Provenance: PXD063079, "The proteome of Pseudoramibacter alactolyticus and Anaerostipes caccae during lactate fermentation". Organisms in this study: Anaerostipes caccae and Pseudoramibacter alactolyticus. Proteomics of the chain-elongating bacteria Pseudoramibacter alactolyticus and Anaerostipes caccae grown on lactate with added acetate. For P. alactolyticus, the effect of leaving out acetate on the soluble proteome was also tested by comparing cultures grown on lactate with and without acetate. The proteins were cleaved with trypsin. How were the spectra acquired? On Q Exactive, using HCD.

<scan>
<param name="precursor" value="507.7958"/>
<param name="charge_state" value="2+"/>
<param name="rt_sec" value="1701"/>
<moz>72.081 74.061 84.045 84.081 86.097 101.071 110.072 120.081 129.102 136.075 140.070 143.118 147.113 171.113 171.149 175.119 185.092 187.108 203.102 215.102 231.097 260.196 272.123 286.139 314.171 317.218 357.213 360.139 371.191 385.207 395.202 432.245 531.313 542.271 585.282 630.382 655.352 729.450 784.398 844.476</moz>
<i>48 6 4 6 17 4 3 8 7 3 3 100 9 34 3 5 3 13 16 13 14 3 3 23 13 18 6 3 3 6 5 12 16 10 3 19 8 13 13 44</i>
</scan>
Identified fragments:
72.081: imm. V
84.081: imm. K-NH3
86.097: imm. L/I
129.102: y1-H2O
143.118: a2
147.113: y1
171.113: b2
187.108: internal-VD-CO
215.102: internal-VD
260.196: y2
272.123: internal-VDG
286.139: b3
314.171: internal-VDV
317.218: y3
357.213: a4
371.191: internal-VVDG
385.207: b4
432.245: y4
531.313: y5
630.382: y6
729.450: y7
844.476: y8
Call: AVDVVVDGLK, 0.99
PTMs: none
Theoretical neutral mass: 1013.5757 Da
Precursor error: +1.3 ppm
Backbone bonds with an ion: 8 of 9
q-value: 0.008
Precursor neutral mass: 1013.577 Da
Order not shown by the fragments: A1-V2